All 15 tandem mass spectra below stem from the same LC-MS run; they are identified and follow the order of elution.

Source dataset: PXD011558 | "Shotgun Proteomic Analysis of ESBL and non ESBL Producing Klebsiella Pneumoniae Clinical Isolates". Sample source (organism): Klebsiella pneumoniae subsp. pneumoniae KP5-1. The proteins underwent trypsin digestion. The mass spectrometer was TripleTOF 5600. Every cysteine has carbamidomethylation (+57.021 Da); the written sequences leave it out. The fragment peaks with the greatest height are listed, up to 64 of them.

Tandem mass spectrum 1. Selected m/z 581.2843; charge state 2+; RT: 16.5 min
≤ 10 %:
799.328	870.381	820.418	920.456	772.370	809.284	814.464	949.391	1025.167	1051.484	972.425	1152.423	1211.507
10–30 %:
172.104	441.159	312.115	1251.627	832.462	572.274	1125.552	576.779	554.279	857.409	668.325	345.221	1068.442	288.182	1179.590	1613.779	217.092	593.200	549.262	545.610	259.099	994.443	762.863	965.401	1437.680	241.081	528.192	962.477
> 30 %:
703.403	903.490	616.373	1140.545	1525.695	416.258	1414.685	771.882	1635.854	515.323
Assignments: y3+ +AVR 345.22, y4+ +A 416.26, y5+ +V 515.32, y6+ +T 616.37, y7+ +S 703.40, y8+ +E 832.46, y9+ +A 903.49, b2-H2O+ 241.08, b3-H2O+ 312.12, b4-H2O+ 441.16, b5-H2O+ 528.19, b8-H2O+ 799.33, b9-H2O+ 870.38, parent-H2O++ 572.27
Proposed peptide: EEAESTVAAVR, near certain
Neutral mass: 1160.554 Da; Order not fixed by the main ion series: A9-R11

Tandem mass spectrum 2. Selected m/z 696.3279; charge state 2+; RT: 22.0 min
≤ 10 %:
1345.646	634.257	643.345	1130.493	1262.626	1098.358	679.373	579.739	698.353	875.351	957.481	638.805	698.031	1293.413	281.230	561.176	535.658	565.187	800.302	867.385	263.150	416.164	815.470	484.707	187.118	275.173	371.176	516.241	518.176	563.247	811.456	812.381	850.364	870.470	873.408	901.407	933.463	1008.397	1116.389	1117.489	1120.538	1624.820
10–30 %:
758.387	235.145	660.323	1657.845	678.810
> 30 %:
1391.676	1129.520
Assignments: y2+ +QK 275.17, y6+ 758.39, y8+ +QA 957.48, y10+ +GD 1129.52, b5+ 563.25, b10+ 1117.49, y6-NH3++ 371.18, y7-NH3+ 812.38, a2+ 235.15, parent+ 1391.68
Proposed peptide: VYGDQAPEAWQK, very likely
Neutral mass: 1390.641 Da; Order not fixed by the main ion series: V1-Y2, G3-D4, P7-W10, Q11-K12

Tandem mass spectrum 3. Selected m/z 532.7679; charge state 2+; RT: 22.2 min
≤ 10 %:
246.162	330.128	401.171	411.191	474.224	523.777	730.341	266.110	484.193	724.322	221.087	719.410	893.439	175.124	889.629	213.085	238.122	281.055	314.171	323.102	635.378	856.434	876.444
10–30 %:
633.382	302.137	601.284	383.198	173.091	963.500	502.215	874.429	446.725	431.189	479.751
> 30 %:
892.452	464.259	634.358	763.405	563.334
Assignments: y1+ +R 175.12, y2+ +A 246.16, y4+ +FA 464.26, y5+ +V 563.33, y6+ +A 634.36, y7+ +E 763.41, y8+ +E 892.45, y8++ 446.73, y9+ +A 963.50, b2+ +TA 173.09, b3+ +E 302.14, b4+ +E 431.19, b5+ +A 502.22, b6+ +V 601.28, y8-H2O+ 874.43, b5-H2O+ 484.19, b7-H2O+ 730.34, a5+ 474.22, parent-H2O++ 523.78, int. AEE 330.13, int. AEEA 401.17
Proposed peptide: TAEEAVFAAR, near certain
From protein: Thiazole synthase (thiG, A6TGP7); Protein positions: 74-83; Neutral mass: 1063.521 Da; Order not fixed by the main ion series: F7-A8

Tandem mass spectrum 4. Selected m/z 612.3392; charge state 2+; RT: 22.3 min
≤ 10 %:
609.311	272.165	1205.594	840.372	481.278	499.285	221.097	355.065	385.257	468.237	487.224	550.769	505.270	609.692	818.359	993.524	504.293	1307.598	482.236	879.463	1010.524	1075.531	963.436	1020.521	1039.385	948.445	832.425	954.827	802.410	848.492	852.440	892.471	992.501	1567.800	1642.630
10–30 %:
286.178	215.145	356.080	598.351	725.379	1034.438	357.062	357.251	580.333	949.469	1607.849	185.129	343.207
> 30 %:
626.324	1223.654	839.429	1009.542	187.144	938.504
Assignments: y2+ +PR 272.17, y3+ +A 343.21, y6+ +PAD 626.32, y7+ +V 725.38, y8+ +N 839.43, y9+ +V 938.50, y10+ +A 1009.54, y10++ 505.27, b3+ +TIA 286.18, b5+ +VN 499.29, b6+ +V 598.35, y6-NH3+ 609.31, y10-NH3+ 992.50, b5-H2O+ 481.28, b6-H2O+ 580.33, a2+ 187.14, parent+ 1223.65, int. IA 185.13
Proposed peptide: TIAVNVPADAPR, near certain
Neutral mass: 1222.664 Da; Order not fixed by the main ion series: T1-I2, P7-D9, P11-R12

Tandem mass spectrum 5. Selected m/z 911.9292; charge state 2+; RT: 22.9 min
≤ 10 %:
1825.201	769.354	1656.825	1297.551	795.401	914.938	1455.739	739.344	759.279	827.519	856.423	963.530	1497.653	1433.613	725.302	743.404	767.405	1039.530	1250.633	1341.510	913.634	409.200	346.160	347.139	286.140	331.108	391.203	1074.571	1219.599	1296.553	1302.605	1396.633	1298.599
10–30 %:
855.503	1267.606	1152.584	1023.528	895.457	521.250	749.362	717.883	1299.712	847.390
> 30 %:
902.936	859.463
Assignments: y4+ 521.25, y6+ +FV 767.41, y7+ +Q 895.46, y8+ +K 1023.53, y9+ +E 1152.58, y10+ +D 1267.61, y11+ +E 1396.63, y12+ +T 1497.65, y12++ 749.36, y14++ +PV 847.39, b11+ 1302.61, y10-NH3+ 1250.63, b4-H2O+ 409.20, parent-H2O++ 902.94, int. SVC 347.14
Proposed peptide: EPVTEDEKQFVSVCR, near certain
From protein: Macrodomain Ori protein (yifE, A0A332K528); Protein positions: 51-65; Neutral mass: 1821.844 Da; Order not fixed by the main ion series: P2-V3, F10-V11, S12-R15

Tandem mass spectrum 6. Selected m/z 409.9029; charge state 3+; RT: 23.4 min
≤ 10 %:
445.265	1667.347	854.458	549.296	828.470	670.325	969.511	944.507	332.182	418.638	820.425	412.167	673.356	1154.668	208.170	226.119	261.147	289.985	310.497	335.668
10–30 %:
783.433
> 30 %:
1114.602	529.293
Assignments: y2+ +NK 261.15, y3+ +A 332.18, y4+ +I 445.27, y6+ +DI 673.36, y8+ +DR 944.51, y9++ +L 529.29, y10+ +G 1114.60, b6+ 670.33, b6++ 335.67, b7+ +I 783.43, y10-NH3++ 549.30
Proposed peptide: LGLDRDIIANK, near certain
Neutral mass: 1226.687 Da; Order not fixed by the main ion series: D4-R5, N10-K11

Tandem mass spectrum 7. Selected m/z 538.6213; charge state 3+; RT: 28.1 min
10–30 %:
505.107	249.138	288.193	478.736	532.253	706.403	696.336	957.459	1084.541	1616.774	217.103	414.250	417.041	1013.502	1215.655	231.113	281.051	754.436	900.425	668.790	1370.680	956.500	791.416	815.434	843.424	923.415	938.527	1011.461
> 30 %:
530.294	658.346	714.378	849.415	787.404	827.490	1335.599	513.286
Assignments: y2+ +LR 288.19, y4+ +QN 530.29, y6+ +GA 658.35, y7+ +E 787.40, y12++ 706.40, b6+ 714.38, b7+ +L 827.49, b7++ 414.25, b8+ +E 956.50, b9+ +G 1013.50, b10+ +A 1084.54, y4-NH3+ 513.29, b8-H2O+ 938.53
Proposed peptide: SDLRLELEGAQNLR, near certain
Neutral mass: 1612.842 Da; Order not fixed by the main ion series: S1-D2, L3-E6, Q11-N12, L13-R14

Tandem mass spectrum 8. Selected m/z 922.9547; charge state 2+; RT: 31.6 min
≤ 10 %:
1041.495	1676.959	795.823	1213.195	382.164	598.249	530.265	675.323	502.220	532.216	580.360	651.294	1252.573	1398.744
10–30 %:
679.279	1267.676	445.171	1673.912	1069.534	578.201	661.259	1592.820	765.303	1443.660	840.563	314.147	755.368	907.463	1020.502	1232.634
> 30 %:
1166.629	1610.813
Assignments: y11+ 1166.63, y12+ +T 1267.68, y13+ +M 1398.74, y15+ +PD 1610.81, b6+ 679.28, b13+ 1443.66, y15-H2O+ 1592.82, b3-H2O+ 314.15, b6-H2O+ 661.26, int. PDMT 445.17
Proposed peptide: FSPDMTPDDPQLVAAIK, very likely
Neutral mass: 1843.895 Da; Order not fixed by the main ion series: F1-S2, P3-D4, P7-V13, A14-K17

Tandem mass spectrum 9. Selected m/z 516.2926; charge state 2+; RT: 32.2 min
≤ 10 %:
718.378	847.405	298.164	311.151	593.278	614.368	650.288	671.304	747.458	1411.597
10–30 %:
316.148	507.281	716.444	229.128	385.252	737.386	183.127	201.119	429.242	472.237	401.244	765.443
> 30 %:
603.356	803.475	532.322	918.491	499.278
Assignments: y3+ +PLR 385.25, y4+ +F 532.32, y5+ +A 603.36, y6+ +L 716.44, y7+ +S 803.48, y8+ +D 918.49, b3+ +LDS 316.15, b4+ +L 429.24, a2+ 201.12, parent-H2O++ 507.28
Proposed peptide: LDSLAFPLR, near certain
From protein: UPF0434 protein KPN78578_09190 (KPN78578_09190, A6T709); Protein positions: 31-39; Neutral mass: 1030.571 Da; Order not fixed by the main ion series: P7-R9

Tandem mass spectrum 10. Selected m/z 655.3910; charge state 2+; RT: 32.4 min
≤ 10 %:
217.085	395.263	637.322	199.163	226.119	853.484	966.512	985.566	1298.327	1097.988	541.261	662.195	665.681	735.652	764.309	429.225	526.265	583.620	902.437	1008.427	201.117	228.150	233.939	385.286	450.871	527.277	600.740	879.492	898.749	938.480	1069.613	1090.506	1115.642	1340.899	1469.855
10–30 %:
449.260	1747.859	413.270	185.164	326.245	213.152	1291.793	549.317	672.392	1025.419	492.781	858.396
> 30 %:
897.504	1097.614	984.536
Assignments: y6+ 672.39, y8+ +PQ 897.50, y8++ 449.26, y9+ +S 984.54, y9++ 492.78, y10+ +L 1097.61, y10++ 549.32, b2+ +LV 213.15, b3+ +L 326.25, b4+ +S 413.27, y8-H2O+ 879.49, y9-H2O+ 966.51, b4-H2O+ 395.26, a2+ 185.16, int. LS 201.12, int. PQ 226.12
Proposed peptide: LVLSPQAAEILR, very likely
Neutral mass: 1308.767 Da; Order not fixed by the main ion series: L1-V2, P5-Q6, A7-R12

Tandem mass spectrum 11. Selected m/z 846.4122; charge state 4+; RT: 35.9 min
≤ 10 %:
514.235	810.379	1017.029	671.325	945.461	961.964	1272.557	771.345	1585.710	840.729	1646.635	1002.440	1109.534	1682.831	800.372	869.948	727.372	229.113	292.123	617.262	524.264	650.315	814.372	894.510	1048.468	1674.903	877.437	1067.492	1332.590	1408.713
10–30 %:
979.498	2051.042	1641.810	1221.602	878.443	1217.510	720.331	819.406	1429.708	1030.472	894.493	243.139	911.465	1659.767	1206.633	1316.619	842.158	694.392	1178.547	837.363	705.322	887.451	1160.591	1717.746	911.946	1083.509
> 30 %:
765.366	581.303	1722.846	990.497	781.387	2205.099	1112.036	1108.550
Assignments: y4+ 524.26, y5+ +G 581.30, y6+ +L 694.39, y8+ +LS 894.51, y13+ 1408.71, y16+ +GTR 1722.85, y17++ +V 911.47, y18++ +T 961.96, y19++ +G 990.50, y20+ +A 2051.04, y21++ +D 1083.51, y22++ +G 1112.04, b2+ +LE 243.14, b5+ +YQW 720.33, b6+ +V 819.41, b9+ +NNI 1160.59, b11+ +GD 1332.59, y20-H2O++ 1017.03, y22-H2O+ 2205.10, b8-NH3+ 1030.47, b18-NH3++ 979.50, parent-NH3++++ 842.16, int. YQ 292.12, int. WVNN 514.24
Proposed peptide: LEYQWVNNIGDAGTVGTRPDNGMLSLGVSYR, near certain
From protein: Outer membrane protein A (ompA, P24017); Protein positions: 158-188; Neutral mass: 3381.620 Da; Order not fixed by the main ion series: L1-E2, Y3-W5, N7-I9, G16-R18, P19-M23, L24-S25, V28-R31

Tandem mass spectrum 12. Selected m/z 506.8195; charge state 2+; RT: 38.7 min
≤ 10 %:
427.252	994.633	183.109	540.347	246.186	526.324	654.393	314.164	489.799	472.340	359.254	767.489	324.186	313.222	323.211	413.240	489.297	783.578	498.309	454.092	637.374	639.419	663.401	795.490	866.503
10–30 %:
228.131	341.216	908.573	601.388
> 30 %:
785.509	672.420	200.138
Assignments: y2+ +VK 246.19, y3+ +L 359.25, y4+ +L 472.34, y5+ +E 601.39, y6+ +A 672.42, y7+ +I 785.51, b2+ +NL 228.13, b3+ +I 341.22, b6+ +AEL 654.39, b7+ +L 767.49, b8+ +V 866.50, b3-H2O+ 323.21, b3-NH3+ 324.19, b6-NH3+ 637.37, a2+ 200.14, a3+ 313.22, parent-NH3++ 498.31, int. IAE 314.16, int. LIAE 427.25
Proposed peptide: NLIAELLVK, near certain
From protein: Anti-adapter protein IraP (iraP, A6T5A7); Protein positions: 3-11; Neutral mass: 1011.624 Da; Order not fixed by the main ion series: N1-L2

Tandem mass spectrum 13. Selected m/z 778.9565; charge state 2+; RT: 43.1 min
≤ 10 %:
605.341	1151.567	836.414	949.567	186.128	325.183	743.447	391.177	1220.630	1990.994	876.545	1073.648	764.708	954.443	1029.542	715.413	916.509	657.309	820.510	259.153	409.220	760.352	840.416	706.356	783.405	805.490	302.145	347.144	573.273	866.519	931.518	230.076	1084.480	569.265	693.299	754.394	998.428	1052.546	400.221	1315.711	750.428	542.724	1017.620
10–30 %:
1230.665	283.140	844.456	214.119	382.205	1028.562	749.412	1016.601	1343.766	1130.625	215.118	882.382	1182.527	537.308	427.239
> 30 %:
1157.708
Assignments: y3+ +YAR 409.22, y7+ 805.49, y8+ +A 876.55, y11+ +PLA 1157.71, b2+ +NV 214.12, b4+ +SV 400.22, b3-H2O+ 283.14, b4-H2O+ 382.21, b11-H2O+ 1017.62, a2+ 186.13
Proposed peptide: NVSVPLAAVLAIYAR, very likely
From protein: Stringent starvation protein B (sspB, A0A377X8P4); Protein positions: 82-96; Neutral mass: 1555.898 Da; Order not fixed by the main ion series: N1-V2, S3-V4, P5-A7, V9-I12, Y13-R15

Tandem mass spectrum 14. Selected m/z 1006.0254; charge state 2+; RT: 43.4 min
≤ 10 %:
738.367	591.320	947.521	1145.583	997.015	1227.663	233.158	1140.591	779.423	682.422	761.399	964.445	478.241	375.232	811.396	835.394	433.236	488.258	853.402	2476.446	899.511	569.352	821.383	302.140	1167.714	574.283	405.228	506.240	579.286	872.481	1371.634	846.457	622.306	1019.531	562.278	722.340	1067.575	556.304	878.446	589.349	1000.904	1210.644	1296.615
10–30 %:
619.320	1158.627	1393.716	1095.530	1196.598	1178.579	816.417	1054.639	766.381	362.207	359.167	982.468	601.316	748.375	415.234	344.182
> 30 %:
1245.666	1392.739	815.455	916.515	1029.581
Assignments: y3+ +VTR 375.23, y5+ +TL 589.35, y7+ +PE 815.46, y8+ +T 916.52, y9+ +L 1029.58, y10+ +E 1158.63, y11+ +S 1245.67, y12+ +F 1392.74, b3+ +LFT 362.21, b4+ +A 433.24, b5+ +W 619.32, b6+ +F 766.38, b7+ +S 853.40, b8+ +E 982.47, b9+ +L 1095.53, b10+ +T 1196.60, y8-NH3+ 899.51, y10-H2O+ 1140.59, y11-H2O+ 1227.66, y14-H2O++ 816.42, b3-H2O+ 344.18, b4-H2O+ 415.23, b5-H2O+ 601.32, b6-H2O+ 748.38, b7-H2O+ 835.39, b8-H2O+ 964.45, b10-H2O+ 1178.58, a2+ 233.16, a5+ 591.32, parent-H2O++ 997.02, int. TAW 359.17, int. FTAW 506.24
Proposed peptide: LFTAWFSELTPETLVTR, near certain
Neutral mass: 2010.036 Da; Order not fixed by the main ion series: L1-T3, P11-E12, T13-L14, V15-R17

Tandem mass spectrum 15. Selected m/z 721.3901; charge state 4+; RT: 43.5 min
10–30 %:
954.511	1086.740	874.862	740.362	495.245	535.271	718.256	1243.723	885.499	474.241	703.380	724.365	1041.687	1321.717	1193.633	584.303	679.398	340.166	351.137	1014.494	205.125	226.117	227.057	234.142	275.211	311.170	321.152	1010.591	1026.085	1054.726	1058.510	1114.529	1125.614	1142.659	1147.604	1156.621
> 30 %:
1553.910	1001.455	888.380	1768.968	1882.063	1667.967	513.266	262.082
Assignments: y2+ +KK 275.21, y10+ 1041.69, y11+ +T 1142.66, y12+ +T 1243.72, y13++ +N 679.40, y15+ +PV 1553.91, y16+ +N 1667.97, y17+ +T 1768.97, y18+ +I 1882.06, b2+ +TC 262.08, b6+ 718.26, b8+ +IG 888.38, b9+ +I 1001.46, b10+ +I 1114.53, int. PQ 226.12, int. NPV 311.17, int. PVNTT 513.27
Proposed peptide: TCPQACIGIITNPVNTTVAIAAEVLKK, very likely
Neutral mass: 2881.531 Da; Order not fixed by the main ion series: T1-C2, P3-C6, I7-G8, P13-V14, V18-L25